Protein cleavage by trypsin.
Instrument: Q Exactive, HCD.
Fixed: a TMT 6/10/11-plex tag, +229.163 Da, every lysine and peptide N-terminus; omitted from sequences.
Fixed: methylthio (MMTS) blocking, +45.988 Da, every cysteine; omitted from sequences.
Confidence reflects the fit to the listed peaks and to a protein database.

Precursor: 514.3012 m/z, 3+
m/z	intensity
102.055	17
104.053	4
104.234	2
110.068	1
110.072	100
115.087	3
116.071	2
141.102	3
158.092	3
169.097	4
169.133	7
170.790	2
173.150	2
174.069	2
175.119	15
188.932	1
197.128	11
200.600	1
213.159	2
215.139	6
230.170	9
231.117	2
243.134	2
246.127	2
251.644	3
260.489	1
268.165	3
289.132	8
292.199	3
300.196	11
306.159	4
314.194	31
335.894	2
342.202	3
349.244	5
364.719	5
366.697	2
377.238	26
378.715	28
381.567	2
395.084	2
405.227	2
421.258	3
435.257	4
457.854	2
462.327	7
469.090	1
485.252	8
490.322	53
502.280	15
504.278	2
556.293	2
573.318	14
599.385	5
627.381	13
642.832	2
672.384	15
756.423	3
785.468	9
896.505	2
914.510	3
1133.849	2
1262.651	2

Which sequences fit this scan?
FLHELVAPVMR [very high, 99%]

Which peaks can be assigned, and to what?
- 110.072: imm. H
- 490.322: b2
- 314.194: b3(2+)
- 378.715: b4(2+)
- 377.238: b1
- 102.055: imm. E
- 502.280: y4
- 175.119: y1
- 672.384: y6
- 573.318: y5
- 627.381: b3
- 197.128: internal PV
- 230.170: intact tag
- 785.468: y7
- 485.252: y4-NH3
- 289.132: y2-NH3
- 169.133: internal PV-CO
- 462.327: a2
- 349.244: a1
- 599.385: a3
- 306.159: y2
- 104.053: imm. M
- 435.257: b5(2+)
- 169.097: internal AP
- 268.165: internal VAP
- 756.423: b4
- 914.510: y8
- 251.644: y4(2+)
- 342.202: internal ELV
- 158.092: y1-NH3
- 141.102: internal AP-CO
- 213.159: internal LV
- 243.134: y4-NH3(2+)
- 896.505: y8-H2O
- 405.227: y3
- 556.293: y5-NH3
- 231.117: internal VM